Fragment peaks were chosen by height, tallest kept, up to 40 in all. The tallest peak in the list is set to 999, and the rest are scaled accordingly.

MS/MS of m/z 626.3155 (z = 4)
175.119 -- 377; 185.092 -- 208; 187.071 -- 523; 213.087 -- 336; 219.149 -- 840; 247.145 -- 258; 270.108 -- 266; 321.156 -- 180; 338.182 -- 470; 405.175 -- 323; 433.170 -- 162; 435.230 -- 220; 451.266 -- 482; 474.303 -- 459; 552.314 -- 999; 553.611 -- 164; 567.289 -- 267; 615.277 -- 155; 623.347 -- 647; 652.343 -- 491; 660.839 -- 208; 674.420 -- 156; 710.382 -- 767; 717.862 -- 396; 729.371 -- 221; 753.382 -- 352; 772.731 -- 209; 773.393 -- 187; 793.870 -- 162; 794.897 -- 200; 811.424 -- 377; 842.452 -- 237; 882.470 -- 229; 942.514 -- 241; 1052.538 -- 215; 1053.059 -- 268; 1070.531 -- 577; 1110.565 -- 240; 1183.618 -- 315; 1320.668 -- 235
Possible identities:
  ADPDGYTVLLHHIGMATSATLYR (0.99)
Modifications: none | Theoretical neutral mass: 2501.2373 Da | Matched intensity: 61% | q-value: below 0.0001 | Measured neutral mass: 2501.233 Da
Matched peaks:
175.119,y1
338.182,y2
451.266,y3
552.314,y4
623.347,y5
710.382,y6
811.424,y7
882.470,y8
1070.531,y10
1183.618,y11
1320.668,y12
660.839,y12 2+
729.371,y13 2+
842.452,y15 2+
942.514,y17 2+
772.731,y21 3+
187.071,b2
321.156,y2-NH3
185.092,internal DP-CO
213.087,internal DP
270.108,internal PDG
433.170,internal PDGY

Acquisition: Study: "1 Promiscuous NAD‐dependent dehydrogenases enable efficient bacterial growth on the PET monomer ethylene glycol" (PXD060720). Sample species: Paracoccus denitrificans SD1. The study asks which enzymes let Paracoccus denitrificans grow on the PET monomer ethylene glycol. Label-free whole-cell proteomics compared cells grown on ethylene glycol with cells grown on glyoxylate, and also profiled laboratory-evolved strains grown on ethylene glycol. Recorded for this sample: material: cells. Digestion enzyme: trypsin. Acquired on Orbitrap Exploris 480 with HCD.